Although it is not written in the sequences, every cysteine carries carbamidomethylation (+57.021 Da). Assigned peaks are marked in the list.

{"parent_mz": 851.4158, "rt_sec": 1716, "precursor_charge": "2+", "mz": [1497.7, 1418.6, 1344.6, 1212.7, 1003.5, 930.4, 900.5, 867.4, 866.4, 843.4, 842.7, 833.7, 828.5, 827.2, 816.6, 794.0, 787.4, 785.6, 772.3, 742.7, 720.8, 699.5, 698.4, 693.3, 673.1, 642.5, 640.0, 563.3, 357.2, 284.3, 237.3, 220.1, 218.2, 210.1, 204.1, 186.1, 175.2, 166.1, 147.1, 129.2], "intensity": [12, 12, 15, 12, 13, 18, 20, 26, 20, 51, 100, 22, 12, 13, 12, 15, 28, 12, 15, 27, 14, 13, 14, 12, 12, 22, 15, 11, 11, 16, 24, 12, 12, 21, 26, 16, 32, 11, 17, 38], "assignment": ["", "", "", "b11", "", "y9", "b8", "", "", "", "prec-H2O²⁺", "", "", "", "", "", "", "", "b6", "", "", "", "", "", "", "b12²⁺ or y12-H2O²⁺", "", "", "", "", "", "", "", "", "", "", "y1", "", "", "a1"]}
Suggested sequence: RDELEEGAPSQAMLR [90%]
Modifications: none; Calculated mass: 1700.8152 Da; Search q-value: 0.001; From protein: Neuroendocrine convertase 1 (PCSK1, P29120); Order taken from the database: R1-E6, G7-A8, P9-Q11, A12-L14

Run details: The sample was sourced from Homo sapiens. Sample conditions: material: cerebrospinal fluid. Enzyme: trypsin. Instrument: Orbitrap Fusion Lumos (fragmentation by HCD). Fragment m/z values are accurate only to about 0.5.